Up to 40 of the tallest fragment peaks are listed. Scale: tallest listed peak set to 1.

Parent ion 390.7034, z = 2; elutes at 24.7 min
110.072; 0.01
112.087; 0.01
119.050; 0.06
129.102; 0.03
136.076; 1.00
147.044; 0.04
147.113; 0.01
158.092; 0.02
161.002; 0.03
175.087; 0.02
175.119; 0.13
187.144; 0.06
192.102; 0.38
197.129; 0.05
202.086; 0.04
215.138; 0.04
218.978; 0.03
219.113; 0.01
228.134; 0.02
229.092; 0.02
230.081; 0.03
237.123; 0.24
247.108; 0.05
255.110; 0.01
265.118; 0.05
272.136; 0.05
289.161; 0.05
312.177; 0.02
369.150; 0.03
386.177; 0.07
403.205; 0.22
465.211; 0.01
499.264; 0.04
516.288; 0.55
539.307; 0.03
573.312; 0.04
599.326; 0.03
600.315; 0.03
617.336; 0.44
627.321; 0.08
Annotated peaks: imm. R-17 (112.087), imm. Y (136.076), y1-17 (158.092), y1 (175.119), a2 (237.123), b2-18 (247.108), b2 (265.118), y5-17 (499.264), y5 (516.288), y6-18 (599.326), y6-17 (600.315), y6 (617.336)
Peptide candidates:
1. YTANGVR, 25%
2. TYANGVR, 20%
The peaks leave doubt about the order of one residue pair.

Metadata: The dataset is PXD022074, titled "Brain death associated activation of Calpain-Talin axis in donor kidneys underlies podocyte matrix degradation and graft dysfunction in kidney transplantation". The specimen is from Homo sapiens. Sample conditions: run type: fraction series; material: kidney cortex biopsy, pooled; fraction: gel slice 06. The digestion used trypsin. Which instrument? Q Exactive HF.